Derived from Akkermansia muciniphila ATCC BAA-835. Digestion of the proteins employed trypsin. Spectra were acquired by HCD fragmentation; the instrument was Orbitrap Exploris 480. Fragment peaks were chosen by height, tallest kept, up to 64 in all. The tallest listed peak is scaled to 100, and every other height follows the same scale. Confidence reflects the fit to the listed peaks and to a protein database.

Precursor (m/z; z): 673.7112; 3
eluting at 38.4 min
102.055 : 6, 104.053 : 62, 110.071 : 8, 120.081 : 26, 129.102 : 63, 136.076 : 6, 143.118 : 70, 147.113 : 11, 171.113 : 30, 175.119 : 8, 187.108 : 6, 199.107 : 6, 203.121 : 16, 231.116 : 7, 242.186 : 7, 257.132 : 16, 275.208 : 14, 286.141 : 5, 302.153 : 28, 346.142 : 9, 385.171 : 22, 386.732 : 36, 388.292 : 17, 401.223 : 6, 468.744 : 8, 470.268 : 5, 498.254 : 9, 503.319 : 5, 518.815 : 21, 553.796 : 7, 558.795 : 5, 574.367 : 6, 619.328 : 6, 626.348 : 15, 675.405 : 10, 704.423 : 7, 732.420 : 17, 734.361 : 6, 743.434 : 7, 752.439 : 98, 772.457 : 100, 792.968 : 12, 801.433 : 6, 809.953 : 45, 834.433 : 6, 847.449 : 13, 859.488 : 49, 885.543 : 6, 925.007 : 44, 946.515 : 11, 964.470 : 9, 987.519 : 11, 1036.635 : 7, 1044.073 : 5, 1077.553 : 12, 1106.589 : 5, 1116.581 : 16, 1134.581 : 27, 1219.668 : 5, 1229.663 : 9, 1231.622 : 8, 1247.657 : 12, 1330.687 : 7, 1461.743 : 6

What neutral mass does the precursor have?
From (m/z − 1.00728) × 3 we get 2018.112 Da.

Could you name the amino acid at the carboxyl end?
Lysine [K].

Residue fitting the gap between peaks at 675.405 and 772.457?
The gap comes to 97.052. The residue that fits is proline (P), residue mass 97.053.

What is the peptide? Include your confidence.
GLMVDPARFFIPTADLKK
Confidence: 0.99

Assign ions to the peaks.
{"147.113": "y(1)+", "275.208": "y(2)+", "388.292": "y(3)+", "503.319": "y(4)+", "675.405": "y(6)+", "772.457": "y(7)+", "386.732": "y(7)++", "885.543": "y(8)+", "752.439": "y(13)++", "809.953": "y(14)++", "859.488": "y(15)++", "925.007": "y(16)++", "171.113": "b(2)+", "302.153": "b(3)+", "401.223": "b(4)+", "987.519": "b(9)+", "1134.581": "b(10)+", "1247.657": "b(11)+", "129.102": "y(1)-H2O+", "743.434": "y(13)-H2O++", "801.433": "y(14)-NH3++", "143.118": "a(2)+", "1106.589": "a(10)+", "1219.668": "a(11)+", "199.107": "internal PT", "203.121": "internal MV-CO", "231.116": "internal MV", "242.186": "internal LK", "346.142": "internal MVD", "385.171": "internal PTAD", "498.254": "internal PTADL", "626.348": "internal PTADLK", "732.420": "internal PARFFI", "104.053": "imm. M", "120.081": "imm. F"}